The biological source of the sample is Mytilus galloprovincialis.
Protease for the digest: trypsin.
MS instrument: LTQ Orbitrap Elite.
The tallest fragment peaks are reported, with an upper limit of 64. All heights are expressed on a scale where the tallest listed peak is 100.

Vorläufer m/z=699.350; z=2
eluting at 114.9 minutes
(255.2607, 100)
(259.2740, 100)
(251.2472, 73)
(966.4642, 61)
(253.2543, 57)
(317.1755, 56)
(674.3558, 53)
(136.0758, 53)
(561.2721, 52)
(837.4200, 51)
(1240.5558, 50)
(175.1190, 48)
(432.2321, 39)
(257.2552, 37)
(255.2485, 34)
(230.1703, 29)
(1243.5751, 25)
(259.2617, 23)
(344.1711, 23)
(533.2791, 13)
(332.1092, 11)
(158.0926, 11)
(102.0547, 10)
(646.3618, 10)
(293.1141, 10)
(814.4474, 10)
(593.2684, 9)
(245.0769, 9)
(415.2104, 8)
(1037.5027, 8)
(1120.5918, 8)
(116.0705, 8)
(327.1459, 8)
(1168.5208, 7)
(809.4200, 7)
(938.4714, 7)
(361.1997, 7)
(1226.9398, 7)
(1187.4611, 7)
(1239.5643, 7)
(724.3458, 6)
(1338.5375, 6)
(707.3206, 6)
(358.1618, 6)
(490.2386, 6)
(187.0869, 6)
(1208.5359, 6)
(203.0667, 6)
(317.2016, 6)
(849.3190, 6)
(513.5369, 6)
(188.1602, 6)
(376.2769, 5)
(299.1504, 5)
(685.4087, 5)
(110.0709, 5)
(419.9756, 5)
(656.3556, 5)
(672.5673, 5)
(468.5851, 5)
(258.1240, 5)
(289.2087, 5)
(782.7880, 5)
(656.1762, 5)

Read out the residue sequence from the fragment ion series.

Neutral mass 1396.685 Da (precursor m/z 699.350, 2+).

y-ion ladder, read starting at the C-terminus, from H2O plus a proton (19.018):
y1 175.1190: +156.1012 = R
y2 361.1997: +186.0807 = W
y 724.3458: +363.1461 = residues left unassigned
Mass difference, last y ion to MH+: 673.35 = residues left unassigned

b series, read from the N-terminus, beginning at a proton (1.007):
b1 317.2016: +316.1943 = S with the terminal +229.16
b2 432.2321: +115.0305 = D
b3 561.2721: +129.0400 = E
b4 674.3558: +113.0837 = L/I
b5 837.4200: +163.0642 = Y
b6 966.4642: +129.0442 = E
b7 1037.5027: +71.0385 = A
What is left from the last b ion to MH+ less water: 342.18 = a gap that may be R + W (this step gives no order)

[+229.1629]-SDELYEAWR matches; calculated mass 1396.683 Da. Telling L from I takes more than these masses.

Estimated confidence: confident
Matched peaks: 175.1190: y1, 361.1997: y2, 724.3458: y5, 317.2016: b1, 432.2321: b2, 561.2721: b3, 674.3558: b4, 837.4200: b5, 966.4642: b6, 1037.5027: b7, 158.0926: y1-NH3, 344.1711: y2-NH3, 415.2104: y3-NH3, 707.3206: y5-NH3, 289.2087: a1, 533.2791: a3, 646.3618: a4, 809.4200: a5, 938.4714: a6, 358.1618: DEL internal, 102.0547: E immonium, 136.0758: Y immonium, 230.1703: intact tag